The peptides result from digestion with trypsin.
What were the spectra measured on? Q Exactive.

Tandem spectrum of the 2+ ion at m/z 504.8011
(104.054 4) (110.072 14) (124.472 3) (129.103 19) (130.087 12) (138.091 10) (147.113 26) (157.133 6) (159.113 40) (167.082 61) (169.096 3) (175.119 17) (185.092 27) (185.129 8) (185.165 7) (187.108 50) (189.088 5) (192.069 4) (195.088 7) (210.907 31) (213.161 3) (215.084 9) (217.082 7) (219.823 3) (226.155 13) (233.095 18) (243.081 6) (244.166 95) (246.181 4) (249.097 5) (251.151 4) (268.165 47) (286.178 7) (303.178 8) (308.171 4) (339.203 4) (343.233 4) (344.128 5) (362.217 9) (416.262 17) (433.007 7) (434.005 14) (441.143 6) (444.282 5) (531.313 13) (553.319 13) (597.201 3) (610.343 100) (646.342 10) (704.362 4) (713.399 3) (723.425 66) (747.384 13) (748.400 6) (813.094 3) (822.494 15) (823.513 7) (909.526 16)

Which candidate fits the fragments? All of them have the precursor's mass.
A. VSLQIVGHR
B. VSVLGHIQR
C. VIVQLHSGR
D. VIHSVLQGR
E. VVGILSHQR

VSVLGHIQR, choice B. In terms of matched b and y ions, the counts are 4 for A, 11 for B, 3 for C, 3 for D and 3 for E.

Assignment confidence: very strong
Peak assignments:
| m/z | ion |
|---|---|
| 110.072 | imm(H) |
| 159.113 | a2 |
| 169.096 | b2-H2O |
| 175.119 | y1 |
| 185.165 | internal VL-CO |
| 187.108 | b2 |
| 195.088 | internal GH |
| 213.161 | internal VL |
| 251.151 | internal HI |
| 268.165 | b3-H2O |
| 286.178 | b3 |
| 303.178 | y2 |
| 308.171 | internal LGH |
| 362.217 | y6++ |
| 416.262 | y3 |
| 553.319 | y4 |
| 610.343 | y5 |
| 723.425 | y6 |
| 822.494 | y7 |
| 909.526 | y8 |